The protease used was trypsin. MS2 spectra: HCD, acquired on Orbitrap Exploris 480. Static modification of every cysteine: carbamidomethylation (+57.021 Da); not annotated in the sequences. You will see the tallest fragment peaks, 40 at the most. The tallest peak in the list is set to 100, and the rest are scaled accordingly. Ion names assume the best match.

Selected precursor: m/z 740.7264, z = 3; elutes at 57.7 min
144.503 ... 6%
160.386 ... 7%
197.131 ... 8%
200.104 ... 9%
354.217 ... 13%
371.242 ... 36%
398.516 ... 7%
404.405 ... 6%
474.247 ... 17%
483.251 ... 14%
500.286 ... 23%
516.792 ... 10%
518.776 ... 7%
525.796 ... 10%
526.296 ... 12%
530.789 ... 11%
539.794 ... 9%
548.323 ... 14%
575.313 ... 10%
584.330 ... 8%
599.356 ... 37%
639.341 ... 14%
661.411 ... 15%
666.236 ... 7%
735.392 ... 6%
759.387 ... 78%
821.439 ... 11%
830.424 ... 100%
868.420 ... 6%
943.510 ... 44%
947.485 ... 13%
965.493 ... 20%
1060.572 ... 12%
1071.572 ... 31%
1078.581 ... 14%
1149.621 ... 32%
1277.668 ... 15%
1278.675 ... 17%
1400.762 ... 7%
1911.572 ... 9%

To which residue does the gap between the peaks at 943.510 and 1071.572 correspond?
The gap is 128.062, which matches glutamine (Q), residue mass 128.059.

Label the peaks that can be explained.
371.24 -> y3, 500.29 -> y4, 599.36 -> y5, 759.39 -> y6, 830.42 -> y7, 943.51 -> y8, 1071.57 -> y9, 548.32 -> b5, 661.41 -> b6, 821.44 -> b7, 965.49 -> b9, 483.25 -> b9^2, 1078.58 -> b10, 539.79 -> b10^2, 1149.62 -> b11, 575.31 -> b11^2, 1277.67 -> b12, 639.34 -> b12^2, 354.22 -> y3-NH3, 947.49 -> b9-H2O, 474.25 -> b9-H2O^2, 1060.57 -> b10-H2O, 530.79 -> b10-H2O^2, 197.13 -> PV internal, 200.10 -> AQ internal, 1278.68 -> b12 isotope

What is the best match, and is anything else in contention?
PSLLHLCGSLAQLACVEPVR
ID confidence: 0.99

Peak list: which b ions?
b5, b6, b7, b9, b10, b11 and b12.